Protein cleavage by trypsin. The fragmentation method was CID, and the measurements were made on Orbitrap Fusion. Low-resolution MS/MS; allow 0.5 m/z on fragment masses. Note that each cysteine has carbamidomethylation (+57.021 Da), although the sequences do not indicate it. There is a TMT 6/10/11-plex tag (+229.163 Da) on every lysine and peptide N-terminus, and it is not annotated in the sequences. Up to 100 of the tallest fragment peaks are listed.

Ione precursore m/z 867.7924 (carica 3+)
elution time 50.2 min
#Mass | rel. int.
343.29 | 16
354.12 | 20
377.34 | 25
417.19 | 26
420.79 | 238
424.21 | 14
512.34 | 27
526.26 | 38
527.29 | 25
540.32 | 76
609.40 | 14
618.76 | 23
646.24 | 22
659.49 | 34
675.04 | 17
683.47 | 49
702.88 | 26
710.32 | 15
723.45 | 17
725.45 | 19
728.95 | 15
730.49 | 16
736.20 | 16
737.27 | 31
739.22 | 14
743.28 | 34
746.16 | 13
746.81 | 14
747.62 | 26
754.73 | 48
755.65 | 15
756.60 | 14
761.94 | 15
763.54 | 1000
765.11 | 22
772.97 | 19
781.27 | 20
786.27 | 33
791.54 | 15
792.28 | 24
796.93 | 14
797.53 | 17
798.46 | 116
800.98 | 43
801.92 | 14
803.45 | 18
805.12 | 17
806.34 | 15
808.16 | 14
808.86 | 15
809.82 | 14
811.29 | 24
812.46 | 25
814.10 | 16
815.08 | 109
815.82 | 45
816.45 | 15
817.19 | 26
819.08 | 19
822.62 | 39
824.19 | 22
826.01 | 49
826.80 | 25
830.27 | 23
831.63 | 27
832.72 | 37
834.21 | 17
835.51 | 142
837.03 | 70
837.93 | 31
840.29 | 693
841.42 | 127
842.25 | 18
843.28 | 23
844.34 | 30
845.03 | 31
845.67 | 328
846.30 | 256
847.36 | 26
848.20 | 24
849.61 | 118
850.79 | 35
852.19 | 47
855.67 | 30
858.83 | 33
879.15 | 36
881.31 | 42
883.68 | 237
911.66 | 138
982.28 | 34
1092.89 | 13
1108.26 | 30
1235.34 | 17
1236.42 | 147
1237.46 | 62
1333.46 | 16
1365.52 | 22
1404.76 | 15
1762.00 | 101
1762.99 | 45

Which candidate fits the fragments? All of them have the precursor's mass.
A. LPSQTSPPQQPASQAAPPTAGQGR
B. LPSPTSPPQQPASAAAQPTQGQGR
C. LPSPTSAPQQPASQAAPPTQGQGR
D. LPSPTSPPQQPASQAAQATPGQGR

Selected: C, LPSPTSAPQQPASQAAPPTQGQGR. Count the b and y ions that match: 6 for A, 9 for B, 21 for C and 8 for D.

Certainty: very high, 99%
Peak identities:
| m/z | ion |
|---|---|
| 417.19 | y4 |
| 420.79 | y8^2 |
| 646.24 | y6 |
| 683.47 | y14^2 |
| 702.88 | b12^2 |
| 743.28 | y7 |
| 747.62 | y15^2 |
| 812.46 | b6 |
| 822.62 | y8-18 |
| 837.03 | b15-18^2 |
| 840.29 | y8 |
| 841.42 | y8 isotope |
| 845.67 | b15^2 |
| 883.68 | b7 |
| 911.66 | y9 |
| 1762.00 | b16 |
| 1762.99 | b16 isotope |